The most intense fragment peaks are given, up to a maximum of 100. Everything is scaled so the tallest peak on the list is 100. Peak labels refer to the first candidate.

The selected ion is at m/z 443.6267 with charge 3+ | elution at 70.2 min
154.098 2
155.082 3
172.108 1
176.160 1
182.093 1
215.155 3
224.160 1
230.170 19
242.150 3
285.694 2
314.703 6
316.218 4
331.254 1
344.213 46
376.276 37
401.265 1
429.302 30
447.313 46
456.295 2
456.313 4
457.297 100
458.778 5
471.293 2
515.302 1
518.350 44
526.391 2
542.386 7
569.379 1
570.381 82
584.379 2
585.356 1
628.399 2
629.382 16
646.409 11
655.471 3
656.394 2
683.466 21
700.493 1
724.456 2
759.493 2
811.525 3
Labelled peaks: [(376.28, "y1 +K[TMT6plex]"), (447.31, "y2 +A"), (224.16, "y2^2+"), (518.35, "y3 +A"), (646.41, "y4 +Q"), (759.49, "y5 +L"), (344.21, "b1 +[TMT6plex]-N"), (457.30, "b2 +I"), (570.38, "b3 +L"), (683.47, "b4 +L"), (811.53, "b5 +Q"), (628.40, "y4-18"), (629.38, "y4-17"), (316.22, "a1"), (429.30, "a2"), (542.39, "a3"), (655.47, "a4"), (242.15, "internal-LQ"), (230.17, "cleaved tag")]
Ranking:
- [TMT6plex]-NILLQAAK[TMT6plex]	almost certain
Modified residues: a TMT 6/10/11-plex tag on the N-terminus and a TMT 6/10/11-plex tag on K8 | Formula: C55[13C]8H111N13[15N]2O15 | Intensity explained: 91% | Cleavages seen: 7 of 7 | Protein: S-methyl-5'-thioadenosine phosphorylase (Mtap, Q9V813) | Residues: 156-163

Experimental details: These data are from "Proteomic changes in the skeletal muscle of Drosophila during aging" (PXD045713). The sample comes from Drosophila melanogaster. Experimental condition: run type: fraction series; strain: w1118; material: thorax (skeletal muscle), male; mixed conditions: age 1 week and 8 weeks; fraction: 14. Proteolysis: trypsin. The spectra come from Orbitrap Fusion, and fragmentation was by HCD.